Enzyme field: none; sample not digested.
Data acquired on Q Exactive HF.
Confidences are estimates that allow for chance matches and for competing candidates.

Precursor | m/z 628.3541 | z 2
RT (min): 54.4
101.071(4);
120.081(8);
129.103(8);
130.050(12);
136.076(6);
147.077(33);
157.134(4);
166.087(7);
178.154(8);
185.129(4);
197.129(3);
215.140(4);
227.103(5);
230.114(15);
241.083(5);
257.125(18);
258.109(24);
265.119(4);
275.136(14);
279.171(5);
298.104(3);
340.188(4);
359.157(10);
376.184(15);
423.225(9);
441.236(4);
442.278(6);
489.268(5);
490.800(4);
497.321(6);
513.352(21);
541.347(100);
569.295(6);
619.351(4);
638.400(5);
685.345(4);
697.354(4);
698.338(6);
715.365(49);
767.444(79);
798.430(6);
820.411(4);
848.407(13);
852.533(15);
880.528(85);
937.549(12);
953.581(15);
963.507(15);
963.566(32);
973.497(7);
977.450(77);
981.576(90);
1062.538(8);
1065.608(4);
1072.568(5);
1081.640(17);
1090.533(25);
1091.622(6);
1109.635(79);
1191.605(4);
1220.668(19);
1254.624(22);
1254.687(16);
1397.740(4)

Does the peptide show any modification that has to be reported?
Negative.

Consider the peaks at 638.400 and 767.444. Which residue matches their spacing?
A residue mass of 129.043, that of glutamate (E), matches the observed gap of 129.044.

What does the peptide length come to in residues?
Its length is 11 residues.

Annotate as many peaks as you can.
y1 +Q 147.077, y2 +Q 275.136, y3 +T 376.184, y4 +L 489.268, y6 +PE 715.365, b4 442.278, b5 +V 541.347, b6 +P 638.400, b7 +E 767.444, b8 +L 880.528, b9 +T 981.576, b10 +Q 1109.635, y1-NH3 130.050, y2-H2O 257.125, y2-NH3 258.109, y3-NH3 359.157, y6-H2O 697.354, y6-NH3 698.338, b9-H2O 963.566, b10-H2O 1091.622, a5 513.352, a8 852.533, a9 953.581, a10 1081.640, precursor-H2O 2+ 619.351, int(AL-CO) 157.134, int(AL) 185.129, int(VP) 197.129, int(LT) 215.140, int(PE) 227.103, int(TQ) 230.114, int(PEL) 340.188, int(PELT) 441.236, int(PELTQ) 569.295, Q immonium 101.071

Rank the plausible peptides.
- RALTVPELTQQ (secure, 99%)
Probable second peptide in the scan: YEHRYVELF/2 at m/z 628.31, with y1 166.087, y2 279.171, b6 848.407, y7 963.507, b7 977.450, b8 1090.533